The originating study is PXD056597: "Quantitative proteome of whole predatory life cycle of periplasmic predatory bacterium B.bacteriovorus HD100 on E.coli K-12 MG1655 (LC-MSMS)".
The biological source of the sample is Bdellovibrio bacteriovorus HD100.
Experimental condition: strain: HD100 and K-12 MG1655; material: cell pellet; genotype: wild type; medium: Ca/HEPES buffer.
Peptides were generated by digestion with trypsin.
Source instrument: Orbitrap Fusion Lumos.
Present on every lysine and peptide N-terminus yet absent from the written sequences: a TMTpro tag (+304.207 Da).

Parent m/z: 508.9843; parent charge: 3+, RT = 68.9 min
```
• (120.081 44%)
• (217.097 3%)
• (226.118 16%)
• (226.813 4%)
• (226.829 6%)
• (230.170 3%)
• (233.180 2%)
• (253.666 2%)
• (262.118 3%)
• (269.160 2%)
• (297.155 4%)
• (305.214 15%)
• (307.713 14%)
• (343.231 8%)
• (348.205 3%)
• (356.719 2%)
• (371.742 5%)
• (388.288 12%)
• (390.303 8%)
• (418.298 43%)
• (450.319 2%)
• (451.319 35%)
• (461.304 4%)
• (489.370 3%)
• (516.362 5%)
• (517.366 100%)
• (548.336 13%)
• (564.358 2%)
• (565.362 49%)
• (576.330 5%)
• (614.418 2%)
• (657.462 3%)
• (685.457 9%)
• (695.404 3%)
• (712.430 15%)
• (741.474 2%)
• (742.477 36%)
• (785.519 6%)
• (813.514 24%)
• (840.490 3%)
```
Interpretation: IVPAGAFNK
Assignment confidence: high
Mods: only the fixed ones
Theoretical neutral mass: 1523.9321 Da
Mass error: -0.7 ppm
From protein: Uncharacterized protein (Bd3774, Q6MGZ1)
Protein positions: 135-143
Measured neutral mass: 1523.931 Da
Order not fixed by the main ion series: none
Matched peaks:
  120.081 imm F
  226.118 internal PAG
  262.118 internal FN
  297.155 internal PAGA
  305.214 cleaved tag
  348.205 y3-NH3 2+
  356.719 y3 2+
  390.303 a1
  418.298 b1
  451.319 y1
  489.370 a2
  517.366 b2
  548.336 y2-NH3
  565.362 y2
  614.418 b3
  657.462 a4
  685.457 b4
  695.404 y3-NH3
  712.430 y3
  742.477 b5
  785.519 a6
  813.514 b6
  840.490 y5